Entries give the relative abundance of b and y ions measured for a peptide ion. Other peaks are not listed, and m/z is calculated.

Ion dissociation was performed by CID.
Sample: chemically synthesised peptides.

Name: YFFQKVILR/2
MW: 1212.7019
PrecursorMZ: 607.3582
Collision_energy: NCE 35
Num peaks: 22
175.119 3 y(1)
288.203 9 y(2)
311.139 29 b(2)
314.729 1 y(5)^2
357.684 1 b(5)^2
378.758 2 y(6)^2
401.287 32 y(3)
407.218 1 b(6)^2
452.292 100 y(7)^2
458.207 9 b(3)
500.355 63 y(4)
520.302 1 b(8)^2
525.827 52 y(8)^2
586.266 7 b(4)
628.450 72 y(5)
714.361 5 b(5)
756.509 54 y(6)
813.429 14 b(6)
903.577 80 y(7)
926.513 8 b(7)
1039.598 10 b(8)
1050.646 2 y(8)

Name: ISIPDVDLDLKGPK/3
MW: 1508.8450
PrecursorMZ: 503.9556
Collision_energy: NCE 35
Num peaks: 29
201.123 5 b(2)
244.166 1 y(2)
271.687 1 y(5)^2
301.187 1 y(3)
314.207 1 b(3)
329.200 1 y(6)^2
385.742 2 y(7)^2
411.260 1 b(4)
429.282 1 y(4)
443.256 1 y(8)^2
492.790 3 y(9)^2
526.287 1 b(5)
542.366 1 y(5)
550.303 1 y(10)^2
598.830 100 y(11)^2
605.340 1 b(11)^2
625.356 1 b(6)
633.851 1 b(12)^2
655.372 30 y(12)^2
657.393 1 y(6)
698.888 50 y(13)^2
740.383 1 b(7)
770.477 1 y(7)
885.504 1 y(8)
968.494 1 b(9)
984.572 1 y(9)
1081.578 1 b(10)
1099.599 1 y(10)
1196.652 1 y(11)

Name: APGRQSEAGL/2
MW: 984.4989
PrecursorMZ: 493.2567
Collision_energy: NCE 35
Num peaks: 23
169.097 2 b(2)
189.123 7 y(2)
226.119 1 b(3)
260.160 6 y(3)
299.159 1 b(6)^2
363.680 9 b(7)^2
380.701 1 y(7)^2
382.220 6 b(4)
389.203 1 y(4)
399.199 25 b(8)^2
409.212 2 y(8)^2
427.709 23 b(9)^2
457.738 100 y(9)^2
476.235 7 y(5)
510.278 4 b(5)
597.310 3 b(6)
604.294 3 y(6)
726.353 22 b(7)
760.395 1 y(7)
797.390 12 b(8)
817.416 16 y(8)
854.411 3 b(9)
914.469 2 y(9)

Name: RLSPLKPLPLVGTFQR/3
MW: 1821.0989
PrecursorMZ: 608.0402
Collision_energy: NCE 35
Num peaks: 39
175.119 5 y(1)
270.192 4 b(2)
276.150 6 y(4)^2
284.184 4 b(5)^2
303.178 2 y(2)
304.661 3 y(5)^2
348.232 3 b(6)^2
354.195 4 y(6)^2
357.224 18 b(3)
396.758 14 b(7)^2
410.737 2 y(7)^2
450.246 11 y(3)
453.300 48 b(8)^2
454.277 7 b(4)
459.264 80 y(8)^2
501.827 7 b(9)^2
515.806 27 y(9)^2
551.294 22 y(4)
558.369 29 b(10)^2
564.332 35 y(10)^2
567.361 49 b(5)
608.315 1 y(5)
628.380 11 y(11)^2
636.414 10 b(12)^2
686.937 7 b(13)^2
695.456 82 b(6)
707.383 50 y(6)
733.448 11 y(13)^2
760.472 34 b(14)^2
776.964 9 y(14)^2
792.509 11 b(7)
820.468 14 y(7)
824.501 19 b(15)^2
905.593 42 b(8)
917.520 100 y(8)
1002.646 4 b(9)
1030.604 6 y(9)
1127.657 11 y(10)
1255.752 1 y(11)